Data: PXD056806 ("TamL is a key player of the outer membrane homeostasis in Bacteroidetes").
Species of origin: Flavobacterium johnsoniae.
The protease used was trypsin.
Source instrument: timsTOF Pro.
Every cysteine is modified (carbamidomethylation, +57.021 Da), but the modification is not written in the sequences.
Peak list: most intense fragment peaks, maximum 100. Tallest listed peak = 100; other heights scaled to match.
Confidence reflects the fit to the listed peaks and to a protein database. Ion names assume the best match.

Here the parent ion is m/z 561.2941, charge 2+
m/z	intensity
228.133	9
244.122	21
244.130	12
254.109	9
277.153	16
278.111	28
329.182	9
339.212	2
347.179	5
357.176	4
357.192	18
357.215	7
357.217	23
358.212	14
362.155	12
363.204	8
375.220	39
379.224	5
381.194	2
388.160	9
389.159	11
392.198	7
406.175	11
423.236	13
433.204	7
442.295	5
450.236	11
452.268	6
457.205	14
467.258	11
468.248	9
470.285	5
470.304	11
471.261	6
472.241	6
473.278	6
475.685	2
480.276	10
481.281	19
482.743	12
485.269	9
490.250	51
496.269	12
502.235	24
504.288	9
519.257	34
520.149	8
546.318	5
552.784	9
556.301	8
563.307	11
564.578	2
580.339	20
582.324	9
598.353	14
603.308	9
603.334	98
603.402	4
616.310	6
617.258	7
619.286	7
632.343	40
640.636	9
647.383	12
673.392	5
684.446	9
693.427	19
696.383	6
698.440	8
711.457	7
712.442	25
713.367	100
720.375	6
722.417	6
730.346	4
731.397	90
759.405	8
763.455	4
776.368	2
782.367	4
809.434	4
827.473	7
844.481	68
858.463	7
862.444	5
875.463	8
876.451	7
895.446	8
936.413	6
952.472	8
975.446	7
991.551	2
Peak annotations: 244.130: DK internal; 277.153: YL internal; 278.111: b3; 357.176: QID internal; 357.192: y6-H2O++; 357.215: y3-H2O; 375.220: y3; 472.241: y4-H2O; 485.269: QIDK internal; 490.250: y4; 502.235: b5-NH3; 519.257: b5; 552.784: prec-NH3++; 603.334: y5; 632.343: b6; 730.346: b7-NH3; 731.397: y6; 844.481: y7; 875.463: b8
Peptide candidates:
1. GGYLQIDKLD, firm, 99%
Mods: none; Precursor mass error: -2.5 ppm; Explained intensity: 44%; Protein: Porin (SAMN05444388_101124, A0A1M5FVJ1); Protein's organism: Flavobacterium johnsoniae; Observed mass: 1120.574 Da; Order not fixed by the main ion series: G1-Y3, L9-D10